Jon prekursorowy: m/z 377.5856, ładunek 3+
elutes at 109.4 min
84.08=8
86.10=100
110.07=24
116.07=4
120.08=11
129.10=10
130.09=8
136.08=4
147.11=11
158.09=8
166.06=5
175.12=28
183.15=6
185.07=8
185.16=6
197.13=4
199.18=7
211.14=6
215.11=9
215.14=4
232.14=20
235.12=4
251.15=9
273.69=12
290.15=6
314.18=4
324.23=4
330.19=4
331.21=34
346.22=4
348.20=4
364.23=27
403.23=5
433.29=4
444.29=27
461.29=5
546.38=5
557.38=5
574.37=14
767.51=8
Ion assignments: immonium L/I at 86.10 | y3 at 331.21 | y1 at 175.12 | y4 at 444.29 | b3 at 364.23 | immonium H at 110.07 | y2 at 232.14 | b5 at 574.37 | y2-NH3 at 215.11 | internal LH at 251.15 | y7 at 767.51 | y1-NH3 at 158.09 | a2 at 199.18 | internal PL-CO at 183.15 | internal PL at 211.14 | a5 at 546.38 | b4 at 461.29 | y5 at 557.38 | internal LHP at 348.20 | internal PLI at 324.23 | internal HP at 235.12 | a4 at 433.29 | y3-NH3 at 314.18 | b3-H2O at 346.22
Top hit: LLHPLILVGR, probability 0.99
Formula: C54H95N15O11; Theoretical neutral mass: 1129.7335 Da; Mass error: +1.3 ppm; Cleavages seen: 7 of 9; Precursor neutral mass: 1129.735 Da

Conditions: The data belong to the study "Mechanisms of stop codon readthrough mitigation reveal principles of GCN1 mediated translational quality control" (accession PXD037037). Species listed for the study: Caenorhabditis elegans and Homo sapiens. The enzyme used for digestion was trypsin. Fragment spectra were generated by HCD and measured on Q Exactive HF.